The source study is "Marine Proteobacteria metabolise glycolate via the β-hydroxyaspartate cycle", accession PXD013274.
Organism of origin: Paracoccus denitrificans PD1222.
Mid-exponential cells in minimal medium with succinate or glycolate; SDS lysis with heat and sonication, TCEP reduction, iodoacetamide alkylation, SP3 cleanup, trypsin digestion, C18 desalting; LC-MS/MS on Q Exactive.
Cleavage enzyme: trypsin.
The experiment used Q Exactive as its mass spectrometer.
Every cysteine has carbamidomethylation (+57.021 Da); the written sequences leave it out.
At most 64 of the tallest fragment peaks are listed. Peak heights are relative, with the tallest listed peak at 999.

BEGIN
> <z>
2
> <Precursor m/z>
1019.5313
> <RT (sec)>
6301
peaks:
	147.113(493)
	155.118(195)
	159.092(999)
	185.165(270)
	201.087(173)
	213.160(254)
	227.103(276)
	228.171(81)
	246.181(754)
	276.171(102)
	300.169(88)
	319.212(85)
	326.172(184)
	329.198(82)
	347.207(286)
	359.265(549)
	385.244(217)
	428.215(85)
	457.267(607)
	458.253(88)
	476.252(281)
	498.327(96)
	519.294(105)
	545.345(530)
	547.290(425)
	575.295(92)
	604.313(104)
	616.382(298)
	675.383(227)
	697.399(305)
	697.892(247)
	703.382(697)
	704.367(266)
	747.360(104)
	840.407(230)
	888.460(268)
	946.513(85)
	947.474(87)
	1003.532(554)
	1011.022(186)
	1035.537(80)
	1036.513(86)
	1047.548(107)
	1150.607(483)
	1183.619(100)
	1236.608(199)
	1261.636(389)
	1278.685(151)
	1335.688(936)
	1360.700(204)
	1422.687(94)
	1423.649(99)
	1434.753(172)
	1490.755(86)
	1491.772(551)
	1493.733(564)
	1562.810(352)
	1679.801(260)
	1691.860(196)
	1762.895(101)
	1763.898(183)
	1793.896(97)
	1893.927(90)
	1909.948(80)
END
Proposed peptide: KFAEAGVGQFGSGWAWLVK
Posterior probability: 0.99
Lower-ranked matches: none
Molecular formula: C98H140N24O24
Calculated monoisotopic mass: 2037.0472 Da
Explained intensity: 78%
Backbone bonds with an ion: 17 of 18
Source protein: Superoxide dismutase (Pden_0518, A1AZD6)
Location: 117-135
Taxon: Paracoccus denitrificans
Observed mass: 2037.048 Da
Order taken from the database: S12-G13
Peaks accounted for: y1+ 147.11; Imm-W 159.09; internal-LV-CO 185.17; internal-AE 201.09; internal-LV 213.16; y2-H2O+ 228.17; y2+ 246.18; b2+ 276.17; internal-WL 300.17; a3+ 319.21; b3-H2O+ 329.20; b3+ 347.21; y3+ 359.27; b4+ 476.25; a5+ 519.29; y4+ 545.35; b5+ 547.29; b6+ 604.31; y5+ 616.38; a7+ 675.38; b7+ 703.38; b15++ 747.36; b16++ 840.41; b9+ 888.46; y8+ 946.51; y9+ 1003.53; prec-NH3++ 1011.02; b10+ 1035.54; y10+ 1150.61; b13+ 1236.61; y11-NH3+ 1261.64; y11+ 1278.69; y12+ 1335.69; b14+ 1422.69; y13+ 1434.75; y14+ 1491.77; b15+ 1493.73; y15+ 1562.81; b16+ 1679.80; y16+ 1691.86; y17+ 1762.90; y17+ iso1 1763.90; y18+ 1909.95